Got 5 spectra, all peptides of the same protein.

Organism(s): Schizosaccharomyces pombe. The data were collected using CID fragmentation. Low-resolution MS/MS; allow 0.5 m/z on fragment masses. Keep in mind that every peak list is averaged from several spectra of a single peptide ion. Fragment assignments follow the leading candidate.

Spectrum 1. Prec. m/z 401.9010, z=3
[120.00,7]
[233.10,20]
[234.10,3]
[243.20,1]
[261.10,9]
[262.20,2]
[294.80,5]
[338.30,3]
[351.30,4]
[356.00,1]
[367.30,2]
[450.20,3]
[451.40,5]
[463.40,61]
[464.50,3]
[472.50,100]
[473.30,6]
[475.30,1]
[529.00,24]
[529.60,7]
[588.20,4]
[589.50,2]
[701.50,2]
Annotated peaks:
233.10: a2+
261.10: b2+
294.80: y4++
338.30: y2+
351.30: y5++
451.40: y3+
463.40: y7-H2O++
472.50: y7++
529.00: y8++
701.50: y5+
ID: FLELLHLYR, 99%

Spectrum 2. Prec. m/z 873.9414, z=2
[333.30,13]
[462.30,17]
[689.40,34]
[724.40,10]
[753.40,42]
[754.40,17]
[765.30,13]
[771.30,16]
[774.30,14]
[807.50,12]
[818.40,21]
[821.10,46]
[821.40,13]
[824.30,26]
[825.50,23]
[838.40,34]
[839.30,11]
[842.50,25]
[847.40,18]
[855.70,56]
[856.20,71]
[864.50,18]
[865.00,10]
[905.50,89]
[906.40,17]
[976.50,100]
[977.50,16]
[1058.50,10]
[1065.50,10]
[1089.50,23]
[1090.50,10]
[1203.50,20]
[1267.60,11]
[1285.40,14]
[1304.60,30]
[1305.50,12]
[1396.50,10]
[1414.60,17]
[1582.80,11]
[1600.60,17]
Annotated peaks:
333.30: y3+
462.30: y4+
689.40: y6+
753.40: b7-H2O+
771.30: b7+
774.30: y14++
818.40: y7+
824.30: b8-H2O+
842.50: b8+
865.00: precursor-H2O++
905.50: y8+
906.40: y8+ M+1
976.50: y9+
977.50: y9+ M+1
1058.50: b10+
1089.50: y10+
1090.50: y10+ M+1
1203.50: y11+
1267.60: b12-H2O+
1285.40: b12+
1304.60: y12+
1305.50: y12+ M+1
1396.50: b13-H2O+
1414.60: b13+
1582.80: b15-H2O+
1600.60: b15+
ID: EALETNLASENIESVK, 99%

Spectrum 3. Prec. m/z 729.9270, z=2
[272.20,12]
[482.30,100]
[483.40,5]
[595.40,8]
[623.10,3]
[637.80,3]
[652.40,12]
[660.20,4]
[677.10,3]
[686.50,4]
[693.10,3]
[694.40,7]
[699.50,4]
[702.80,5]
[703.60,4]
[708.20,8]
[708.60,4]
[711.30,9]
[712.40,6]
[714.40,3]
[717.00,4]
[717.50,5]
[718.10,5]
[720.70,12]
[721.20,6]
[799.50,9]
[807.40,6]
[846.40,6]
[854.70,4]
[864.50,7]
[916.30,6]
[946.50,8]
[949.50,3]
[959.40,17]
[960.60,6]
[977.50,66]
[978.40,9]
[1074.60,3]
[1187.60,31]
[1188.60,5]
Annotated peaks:
272.20: y2+
482.30: y4+
483.40: y4+ M+1
595.40: y5+
637.80: y11++
652.40: y6+
694.40: y12++
720.70: precursor-H2O++
799.50: y7+
807.40: b7+
846.40: b8-H2O+
864.50: b8+
946.50: y8+
949.50: a9+
959.40: b9-H2O+
977.50: b9+
978.40: b9+ M+1
1187.60: b11+
1188.60: b11+ M+1
ID: ALLSQFFGIPLPR, 99%

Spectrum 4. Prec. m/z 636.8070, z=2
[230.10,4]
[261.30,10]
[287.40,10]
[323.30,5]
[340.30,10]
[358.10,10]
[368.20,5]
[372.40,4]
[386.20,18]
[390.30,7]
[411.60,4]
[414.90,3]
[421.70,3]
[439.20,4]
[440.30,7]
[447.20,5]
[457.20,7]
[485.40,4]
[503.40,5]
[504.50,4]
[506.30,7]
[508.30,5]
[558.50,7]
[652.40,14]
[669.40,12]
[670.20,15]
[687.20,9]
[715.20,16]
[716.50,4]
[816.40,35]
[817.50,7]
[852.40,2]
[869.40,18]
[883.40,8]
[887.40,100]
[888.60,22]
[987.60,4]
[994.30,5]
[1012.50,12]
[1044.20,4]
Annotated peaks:
230.10: b2+
261.30: y2+
287.40: b3+
358.10: a4+ or y6++
368.20: b4-H2O+
386.20: b4+
390.30: y3+
439.20: b5-H2O+
440.30: b5-NH3+
457.20: b5+
558.50: b6+
669.40: b7-H2O+
670.20: b7-NH3+
687.20: b7+
715.20: y6+
816.40: y7+
817.50: y7+ M+1
869.40: y8-H2O+
883.40: b9+
887.40: y8+
888.60: y8+ M+1
1012.50: b10+
ID: DNGVATEPVENK, 99%

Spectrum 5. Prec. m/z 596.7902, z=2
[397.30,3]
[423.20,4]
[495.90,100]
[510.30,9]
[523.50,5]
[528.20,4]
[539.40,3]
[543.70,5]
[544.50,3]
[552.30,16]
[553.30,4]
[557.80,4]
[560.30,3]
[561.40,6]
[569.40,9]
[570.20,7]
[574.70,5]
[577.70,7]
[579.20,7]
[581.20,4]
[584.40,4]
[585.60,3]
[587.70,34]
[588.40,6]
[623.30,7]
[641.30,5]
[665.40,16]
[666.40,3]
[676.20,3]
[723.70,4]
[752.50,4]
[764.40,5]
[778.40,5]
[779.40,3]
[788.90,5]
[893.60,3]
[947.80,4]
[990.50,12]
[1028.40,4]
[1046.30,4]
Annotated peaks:
423.20: y3+
495.90: y8++
510.30: b5-H2O+
528.20: b5+
539.40: y9++
552.30: y4+
553.30: y4+ M+1
587.70: precursor-H2O++
623.30: b6-H2O+
641.30: b6+
665.40: y5+
666.40: y5+ M+1
778.40: y6+
779.40: y6+ M+1
990.50: y8+
1028.40: b9-H2O+
ID: DSPDLLEEFK, 99%

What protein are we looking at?
Paired amphipathic helix protein pst3 (pst3, O74755).

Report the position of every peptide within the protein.
DNGVATEPVENK (51-62), DSPDLLEEFK (307-316), FLELLHLYR (431-439), ALLSQFFGIPLPR (751-763), EALETNLASENIESVK (764-779).

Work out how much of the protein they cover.
5% of the protein: 60 of 1154 residues.